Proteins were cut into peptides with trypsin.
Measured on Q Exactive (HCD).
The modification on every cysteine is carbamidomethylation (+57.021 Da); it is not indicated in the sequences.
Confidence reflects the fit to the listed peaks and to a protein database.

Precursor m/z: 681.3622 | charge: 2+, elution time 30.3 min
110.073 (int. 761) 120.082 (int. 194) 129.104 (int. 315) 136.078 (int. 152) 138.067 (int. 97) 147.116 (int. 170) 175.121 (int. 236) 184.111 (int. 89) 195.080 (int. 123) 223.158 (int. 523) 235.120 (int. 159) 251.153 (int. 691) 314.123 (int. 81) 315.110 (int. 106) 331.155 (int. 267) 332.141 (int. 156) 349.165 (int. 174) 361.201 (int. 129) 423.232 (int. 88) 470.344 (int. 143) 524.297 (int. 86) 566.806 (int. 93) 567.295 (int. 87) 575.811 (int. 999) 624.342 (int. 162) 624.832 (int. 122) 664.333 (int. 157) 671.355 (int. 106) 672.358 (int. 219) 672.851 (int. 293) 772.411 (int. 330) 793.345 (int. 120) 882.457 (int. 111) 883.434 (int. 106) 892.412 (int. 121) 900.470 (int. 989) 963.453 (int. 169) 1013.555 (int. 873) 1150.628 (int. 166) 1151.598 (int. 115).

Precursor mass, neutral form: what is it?
1360.710 Da, found by subtracting 1.00728 from the m/z and multiplying the difference by 2.

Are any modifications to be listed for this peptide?
The answer is no.

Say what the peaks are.
175.12: y1 +R
423.23: y3 +FT
524.30: y4 +T
671.36: y5 +F
772.41: y6 +T
900.47: y7 +Q
1013.56: y8 +L
1150.63: y9 +H
575.81: y9(2+)
624.34: y10(2+) +P
349.17: b3 +NPH
882.46: y7-H2O
883.43: y7-NH3
566.81: y9-H2O(2+)
567.30: y9-NH3(2+)
195.08: b2-NH3
331.16: b3-H2O
332.14: b3-NH3
184.11: a2
672.36: precursor-H2O(2+)
672.85: precursor-NH3(2+)
223.16: int HL-CO
235.12: int PH
251.15: int HL
110.07: immonium H
120.08: immonium F

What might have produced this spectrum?
1. NPHLQTFTFTR (confident)

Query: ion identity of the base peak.
What appears at m/z 575.811 is y9(2+), namely the last 9 residues (HLQTFTFTR), charge 2+.

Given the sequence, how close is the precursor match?
Against the calculated m/z of 681.3517, the error is +15.5 ppm.